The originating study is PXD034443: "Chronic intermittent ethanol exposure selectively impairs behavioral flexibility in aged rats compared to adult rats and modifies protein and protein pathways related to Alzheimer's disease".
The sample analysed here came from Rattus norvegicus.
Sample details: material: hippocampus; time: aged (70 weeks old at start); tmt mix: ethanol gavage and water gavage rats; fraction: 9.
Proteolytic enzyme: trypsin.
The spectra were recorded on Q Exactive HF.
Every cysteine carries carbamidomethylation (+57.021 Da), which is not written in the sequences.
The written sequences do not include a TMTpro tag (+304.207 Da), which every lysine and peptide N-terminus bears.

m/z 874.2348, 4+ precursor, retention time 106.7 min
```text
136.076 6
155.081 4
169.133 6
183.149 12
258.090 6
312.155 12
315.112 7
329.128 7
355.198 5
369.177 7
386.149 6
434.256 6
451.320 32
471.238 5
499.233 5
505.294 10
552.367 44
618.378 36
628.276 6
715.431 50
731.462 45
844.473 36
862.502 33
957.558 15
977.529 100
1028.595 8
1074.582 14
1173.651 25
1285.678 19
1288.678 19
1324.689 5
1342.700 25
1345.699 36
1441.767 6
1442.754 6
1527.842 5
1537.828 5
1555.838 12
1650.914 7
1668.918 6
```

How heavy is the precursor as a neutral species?
Result 3492.910 Da; calc: (m/z − 1.00728) × 4.

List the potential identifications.
EALLMDPVDGPILASLLVGPCALEYTK (0.99)

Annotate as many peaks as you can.
977.529  b6
715.431  y3
731.462  b4
552.367  y2
1345.699  b10
618.378  b3
844.473  y4
862.502  b5
451.320  y1
1173.651  b8
1342.700  y9
1288.678  b9
1285.678  y8
957.558  y5
1074.582  b7
312.155  internal-DPV
1555.838  b12
505.294  b2
1028.595  y6
1650.914  b13-H2O
369.177  internal-PVDG
329.128  internal-PCA
315.112  internal-GPC
1668.918  b13
1442.754  b11
136.076  Imm-Y
258.090  internal-PC
1441.767  y10
386.149  internal-GPCA
434.256  b1
1537.828  b12-H2O
1527.842  a12
1324.689  y9-H2O
155.081  internal-GP

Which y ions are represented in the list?
y1, y2, y3, y4, y5, y6, y8, y9 and y10.